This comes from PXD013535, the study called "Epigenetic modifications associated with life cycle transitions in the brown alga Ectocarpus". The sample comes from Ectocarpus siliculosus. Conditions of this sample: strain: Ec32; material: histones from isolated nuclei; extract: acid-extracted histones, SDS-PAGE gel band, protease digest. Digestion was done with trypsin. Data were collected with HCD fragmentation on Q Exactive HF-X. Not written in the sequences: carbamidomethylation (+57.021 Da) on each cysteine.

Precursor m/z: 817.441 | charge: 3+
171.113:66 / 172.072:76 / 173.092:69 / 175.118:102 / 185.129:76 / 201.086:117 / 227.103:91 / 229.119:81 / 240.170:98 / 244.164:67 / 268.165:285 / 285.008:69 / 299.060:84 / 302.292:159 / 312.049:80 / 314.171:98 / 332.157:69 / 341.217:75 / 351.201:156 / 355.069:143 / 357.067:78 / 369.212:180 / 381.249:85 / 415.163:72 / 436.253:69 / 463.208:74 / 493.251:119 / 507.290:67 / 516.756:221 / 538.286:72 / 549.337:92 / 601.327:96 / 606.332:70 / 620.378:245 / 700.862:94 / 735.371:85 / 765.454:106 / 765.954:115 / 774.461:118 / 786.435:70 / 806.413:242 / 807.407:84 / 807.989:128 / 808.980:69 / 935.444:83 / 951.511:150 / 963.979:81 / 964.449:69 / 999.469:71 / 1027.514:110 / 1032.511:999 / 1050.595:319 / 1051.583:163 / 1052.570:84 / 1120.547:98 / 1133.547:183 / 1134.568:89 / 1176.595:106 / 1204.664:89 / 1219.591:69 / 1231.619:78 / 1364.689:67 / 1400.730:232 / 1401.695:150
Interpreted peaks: 1032.511 is y9 | 1050.595 is b11 | 268.165 is PGL internal | 620.378 is b7 | 806.413 is y7 | 1400.730 is y13 | 516.756 is y9++ | 1133.547 is y10 | 369.212 is PGLT internal | 951.511 is b10 | 493.251 is y4 | 201.086 is EA internal | 175.118 is y1 | 314.171 is AEI internal | 700.862 is y13++ | 549.337 is PAPGLI internal | 227.103 is PE internal | 1204.664 is b13 | 381.249 is PGLI internal | 735.371 is y6 | 935.444 is y8 | 172.072 is NG internal | 786.435 is b9-H2O | 606.332 is y5 | 173.092 is EA-CO internal | 436.253 is PAPGL internal | 332.157 is PSF internal | 507.290 is b6 | 171.113 is GL internal
Peptide matches:
* APAPGLIPSFVPGLTPEAEIFNGR (confident)
Molecular formula: C114H176N28O32
Theoretical neutral mass: 2449.3005 Da
Cleavages seen: 13 of 23
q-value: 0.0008
From protein: CAB/ELIP/HLIP superfamily of protein (Esi_0256_0036, D7FTS3)
Location: 172-195
Protein's organism: Ectocarpus siliculosus
Precursor neutral mass: 2449.301 Da
Termini: one end was not made by the enzyme